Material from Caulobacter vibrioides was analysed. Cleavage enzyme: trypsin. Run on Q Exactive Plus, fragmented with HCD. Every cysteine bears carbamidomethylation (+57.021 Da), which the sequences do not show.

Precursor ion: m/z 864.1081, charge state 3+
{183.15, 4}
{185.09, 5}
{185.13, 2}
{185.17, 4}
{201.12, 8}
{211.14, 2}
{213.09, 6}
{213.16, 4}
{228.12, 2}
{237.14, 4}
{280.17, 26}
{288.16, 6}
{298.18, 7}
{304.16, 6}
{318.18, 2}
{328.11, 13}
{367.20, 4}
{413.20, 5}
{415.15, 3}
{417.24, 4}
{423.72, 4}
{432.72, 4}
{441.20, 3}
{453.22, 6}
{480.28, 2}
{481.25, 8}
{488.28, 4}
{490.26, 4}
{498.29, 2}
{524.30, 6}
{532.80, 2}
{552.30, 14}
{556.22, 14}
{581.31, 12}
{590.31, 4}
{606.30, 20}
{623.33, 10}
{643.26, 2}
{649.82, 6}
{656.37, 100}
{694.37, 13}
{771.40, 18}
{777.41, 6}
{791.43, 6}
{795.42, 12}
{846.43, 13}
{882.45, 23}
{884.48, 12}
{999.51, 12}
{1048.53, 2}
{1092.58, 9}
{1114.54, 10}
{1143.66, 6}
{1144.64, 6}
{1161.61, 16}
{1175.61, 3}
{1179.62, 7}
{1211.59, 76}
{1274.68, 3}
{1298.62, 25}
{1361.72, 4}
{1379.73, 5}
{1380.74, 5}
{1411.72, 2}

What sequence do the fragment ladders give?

The neutral mass of the precursor (m/z 864.1081, 3+) is 2589.302 Da.

Reading from the C-terminal end, the y series starts at water plus a proton (19.018):
y2 304.16: +285.14 = a gap (could be E + R, or V + W, in either order)
y3 417.24: +113.08 = L/I
y4 488.28: +71.04 = A
y6 656.37: +168.09 = a gap (could be A + P, in either order)
y7 771.40: +115.03 = D
y8 884.48: +113.08 = L/I
y9 999.51: +115.03 = D
y10 1114.54: +115.03 = D
y11 1211.59: +97.05 = P
y12 1298.62: +87.03 = S
y13 1411.72: +113.10 = L/I
MH+ - last y ion: 1178.59 = a gap (residues unknown)

b-ion series, N-terminus onward, starting at 1.007 (a proton):
b2 185.13: +184.12 = a gap (could be A + L/I, in either order)
b4 453.22: +268.09 = a gap (could be H + M, in either order)
b5 552.30: +99.08 = V
b6 623.33: +71.03 = A
b7 694.37: +71.04 = A
b8 795.42: +101.05 = T
b9 882.45: +87.03 = S
b11 1092.58: +210.13 = a gap (could be L/I + P, in either order)
b12 1179.62: +87.04 = S
b14 1379.73: +200.11 = a gap (could be L/I + S, or T + V, in either order)

Together the steps give [184.12][268.09]VAATS[210.13]SLSPDDLD[168.09]AL[285.14], with each open stretch written as its mass. Each L may be isoleucine.

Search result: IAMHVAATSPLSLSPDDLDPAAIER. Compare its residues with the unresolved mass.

Gap 184.12 -> IA (184.121)
Gap 268.09 -> MH (268.099)
Gap 210.13 -> PL (210.137)
Gap 168.09 -> PA (168.090)
Gap 285.14 -> ER (285.144)
The peptide's calculated mass is 2589.311 Da.

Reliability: secure, 99%
Annotated peaks: 656.37 (y6), 1211.59 (y11), 280.17 (y5^2), 1298.62 (y12), 882.45 (b9), 606.30 (y11^2), 771.40 (y7), 1161.61 (b12-H2O), 552.30 (b5), 556.22 (internal PDDLD), 846.43 (y16-NH3^2), 694.37 (b7), 328.11 (internal PDD), 581.31 (b12-H2O^2), 884.48 (y8), 999.51 (y9), 795.42 (b8), 623.33 (b6), 1114.54 (y10), 1092.58 (b11), 481.25 (b10-H2O^2), 201.12 (internal LS), 298.18 (internal SPL), 1179.62 (b12), 453.22 (b4), 777.41 (b8-H2O), 524.30 (a5), 213.09 (internal PD), 288.16 (internal SLS), 649.82 (y12^2), 304.16 (y2), 1380.74 (b14+i), 1379.73 (b14), 185.09 (internal SP), 413.20 (internal LSPD), 417.24 (y3), 488.28 (y4), 490.26 (b10^2), 183.15 (internal PL-CO), 590.31 (b12^2), 1361.72 (b14-H2O), 432.72 (b9-H2O^2), 237.14 (internal HV), 1274.68 (b13-H2O), 415.15 (internal SPDD), 441.20 (internal PDDL), 1411.72 (y13), 211.14 (internal PL), 185.13 (b2), 498.29 (internal PLSLS)